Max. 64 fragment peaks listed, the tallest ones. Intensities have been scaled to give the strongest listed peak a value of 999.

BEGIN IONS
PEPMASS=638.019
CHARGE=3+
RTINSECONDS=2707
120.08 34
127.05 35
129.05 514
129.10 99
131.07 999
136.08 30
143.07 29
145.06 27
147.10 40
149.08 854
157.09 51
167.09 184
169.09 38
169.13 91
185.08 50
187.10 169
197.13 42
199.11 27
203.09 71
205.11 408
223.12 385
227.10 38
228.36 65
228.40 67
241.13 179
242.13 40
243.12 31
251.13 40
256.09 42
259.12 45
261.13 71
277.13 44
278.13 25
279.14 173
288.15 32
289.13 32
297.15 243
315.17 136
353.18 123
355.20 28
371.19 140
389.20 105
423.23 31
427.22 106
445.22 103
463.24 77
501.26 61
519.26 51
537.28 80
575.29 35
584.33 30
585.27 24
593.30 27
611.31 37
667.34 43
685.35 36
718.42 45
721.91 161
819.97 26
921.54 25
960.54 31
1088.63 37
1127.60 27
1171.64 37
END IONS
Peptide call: GSEPVPEKKLEPVVFEK - good, 90%
PTMs: none | Theoretical neutral mass: 1911.0353 Da
Interpreted peaks: 721.91 y12++; 129.10 y1-H2O+; 718.42 y6+; 256.09 b3-H2O+; 1088.63 y9+; 127.05 b2-H2O+; 120.08 imm F; 423.23 y3+; 960.54 y8+; 145.06 b2+; 819.97 y14++

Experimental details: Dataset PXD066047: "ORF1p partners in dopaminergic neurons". Organisms in this study: Homo sapiens and Mus musculus. The enzyme used for digestion was trypsin. Recorded with HCD fragmentation (instrument: Orbitrap Exploris 480).